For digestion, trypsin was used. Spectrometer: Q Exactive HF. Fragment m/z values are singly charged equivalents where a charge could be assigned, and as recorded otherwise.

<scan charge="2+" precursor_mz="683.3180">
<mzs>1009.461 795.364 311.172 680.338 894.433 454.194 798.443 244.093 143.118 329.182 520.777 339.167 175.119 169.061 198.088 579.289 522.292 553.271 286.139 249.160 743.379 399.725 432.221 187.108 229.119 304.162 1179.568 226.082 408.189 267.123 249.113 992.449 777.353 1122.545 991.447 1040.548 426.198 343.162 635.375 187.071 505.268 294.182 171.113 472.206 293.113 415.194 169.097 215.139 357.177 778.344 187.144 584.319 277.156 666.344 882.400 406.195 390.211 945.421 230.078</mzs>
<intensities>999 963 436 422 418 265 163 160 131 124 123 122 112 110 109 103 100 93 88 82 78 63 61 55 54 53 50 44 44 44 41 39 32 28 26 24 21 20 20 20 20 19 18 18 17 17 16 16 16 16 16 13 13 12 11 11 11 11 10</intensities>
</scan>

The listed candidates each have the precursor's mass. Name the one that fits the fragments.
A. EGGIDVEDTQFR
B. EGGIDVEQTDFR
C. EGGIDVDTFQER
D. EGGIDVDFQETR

C

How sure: 0.99
Marked peaks:
  143.118 int. GI-28
  169.061 b2-18
  171.113 int. GI
  175.119 y1
  187.071 b2
  226.082 b3-18
  229.119 int. ID
  244.093 b3
  286.139 int. GID
  304.162 y2
  329.182 a4
  339.167 b4-18
  343.162 int. GGID
  357.177 b4
  415.194 y3-17
  432.221 y3
  454.194 b5-18
  472.206 b5
  579.289 y4
  680.338 y5
  777.353 y6-18
  778.344 y6-17
  795.364 y6
  894.433 y7
  991.447 y8-18
  1009.461 y8
  1122.545 y9
  1179.568 y10